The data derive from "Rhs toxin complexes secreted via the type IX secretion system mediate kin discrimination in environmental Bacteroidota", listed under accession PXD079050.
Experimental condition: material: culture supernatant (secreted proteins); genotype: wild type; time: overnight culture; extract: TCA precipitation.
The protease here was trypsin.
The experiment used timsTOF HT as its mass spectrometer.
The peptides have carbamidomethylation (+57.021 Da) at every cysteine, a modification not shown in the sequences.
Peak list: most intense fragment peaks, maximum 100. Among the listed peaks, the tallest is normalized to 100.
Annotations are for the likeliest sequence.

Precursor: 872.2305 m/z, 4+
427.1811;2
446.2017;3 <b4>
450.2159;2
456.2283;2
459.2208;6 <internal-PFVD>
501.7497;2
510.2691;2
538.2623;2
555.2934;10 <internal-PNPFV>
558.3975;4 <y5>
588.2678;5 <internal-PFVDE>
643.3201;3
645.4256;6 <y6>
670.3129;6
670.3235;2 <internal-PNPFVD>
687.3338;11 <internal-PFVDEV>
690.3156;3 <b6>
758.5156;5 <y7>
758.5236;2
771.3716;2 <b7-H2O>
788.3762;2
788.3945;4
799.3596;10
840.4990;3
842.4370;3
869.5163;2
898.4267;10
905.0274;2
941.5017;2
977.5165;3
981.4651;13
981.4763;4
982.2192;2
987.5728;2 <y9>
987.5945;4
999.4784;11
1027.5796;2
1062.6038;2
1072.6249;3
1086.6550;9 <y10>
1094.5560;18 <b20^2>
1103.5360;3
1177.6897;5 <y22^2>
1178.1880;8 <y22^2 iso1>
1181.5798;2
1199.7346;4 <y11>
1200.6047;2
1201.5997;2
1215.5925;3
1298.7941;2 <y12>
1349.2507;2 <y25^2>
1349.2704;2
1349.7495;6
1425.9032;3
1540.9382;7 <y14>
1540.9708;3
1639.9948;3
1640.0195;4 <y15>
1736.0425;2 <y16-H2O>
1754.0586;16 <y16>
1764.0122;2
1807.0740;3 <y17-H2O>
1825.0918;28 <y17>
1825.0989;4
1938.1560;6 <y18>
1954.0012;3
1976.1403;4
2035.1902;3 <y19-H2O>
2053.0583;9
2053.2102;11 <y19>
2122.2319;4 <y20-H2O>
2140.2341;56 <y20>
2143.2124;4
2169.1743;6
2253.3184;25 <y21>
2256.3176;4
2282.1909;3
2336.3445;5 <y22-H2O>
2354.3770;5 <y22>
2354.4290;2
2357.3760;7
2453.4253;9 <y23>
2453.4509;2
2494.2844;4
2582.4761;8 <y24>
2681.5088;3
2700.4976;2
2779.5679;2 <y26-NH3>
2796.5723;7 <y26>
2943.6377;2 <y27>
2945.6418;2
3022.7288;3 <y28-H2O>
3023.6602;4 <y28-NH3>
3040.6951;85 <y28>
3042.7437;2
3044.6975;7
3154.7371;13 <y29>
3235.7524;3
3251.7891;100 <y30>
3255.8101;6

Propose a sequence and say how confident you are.
AYPNPFVDEVTISDIANVNKVLVNDISGKLIK
Certainty: 0.99

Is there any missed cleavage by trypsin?
The number of missed sites is 2: after K20 and K29.

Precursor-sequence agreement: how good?
Calculation gives m/z 872.2277, hence an error of +3.2 ppm.

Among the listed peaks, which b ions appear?
b4, b6 and b20.